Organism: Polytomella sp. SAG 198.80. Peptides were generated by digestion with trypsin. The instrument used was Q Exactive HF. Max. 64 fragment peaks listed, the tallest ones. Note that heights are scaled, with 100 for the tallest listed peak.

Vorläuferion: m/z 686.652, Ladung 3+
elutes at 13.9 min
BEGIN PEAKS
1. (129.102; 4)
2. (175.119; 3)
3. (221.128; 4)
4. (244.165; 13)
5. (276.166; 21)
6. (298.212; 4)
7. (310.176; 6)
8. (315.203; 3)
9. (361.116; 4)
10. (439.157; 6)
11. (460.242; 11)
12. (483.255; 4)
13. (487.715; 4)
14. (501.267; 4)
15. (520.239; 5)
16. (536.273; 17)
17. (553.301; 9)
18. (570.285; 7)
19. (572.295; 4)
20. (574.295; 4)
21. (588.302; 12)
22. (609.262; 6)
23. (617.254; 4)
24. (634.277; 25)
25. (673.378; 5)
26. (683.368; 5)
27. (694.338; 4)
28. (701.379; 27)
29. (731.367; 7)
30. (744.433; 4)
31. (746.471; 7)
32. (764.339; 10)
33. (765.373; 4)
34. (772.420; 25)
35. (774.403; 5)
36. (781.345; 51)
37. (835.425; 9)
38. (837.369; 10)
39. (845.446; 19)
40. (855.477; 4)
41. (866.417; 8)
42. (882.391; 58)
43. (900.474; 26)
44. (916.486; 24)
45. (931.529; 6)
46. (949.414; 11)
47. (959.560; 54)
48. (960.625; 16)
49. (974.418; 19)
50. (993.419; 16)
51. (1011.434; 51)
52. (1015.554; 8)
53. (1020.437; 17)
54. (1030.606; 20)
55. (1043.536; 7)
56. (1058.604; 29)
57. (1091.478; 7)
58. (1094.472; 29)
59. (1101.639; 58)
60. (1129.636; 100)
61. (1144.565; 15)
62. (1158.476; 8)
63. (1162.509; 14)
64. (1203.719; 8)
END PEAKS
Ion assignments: y1 +R (175.119), y2 +T (276.166), y4 +ED (520.239), y5 +N (634.277), y6 +F (781.345), y7 +T (882.391), y8 +E (1011.434), y9 +M[Oxidation] (1158.476), b5 (501.267), b6 +S (588.302), b7 +L (701.379), b8 +A (772.420), b9 +Q (900.474), y5-NH3 (617.254), y8-H2O (993.419), y9-CH4SO (1094.472), b5-H2O (483.255), b6-H2O (570.285), b7-H2O (683.368)
First choice: KATEASLAQM[Oxidation]ETFNEDTR (near certain)
Theoretical neutral mass: 2056.9371 Da
Explained intensity: 38%
Cleavages seen: 12 of 17
Protein match: leucine--tRNA ligase (PPAR00522_LOCUS6220, A0A7S0UUZ6)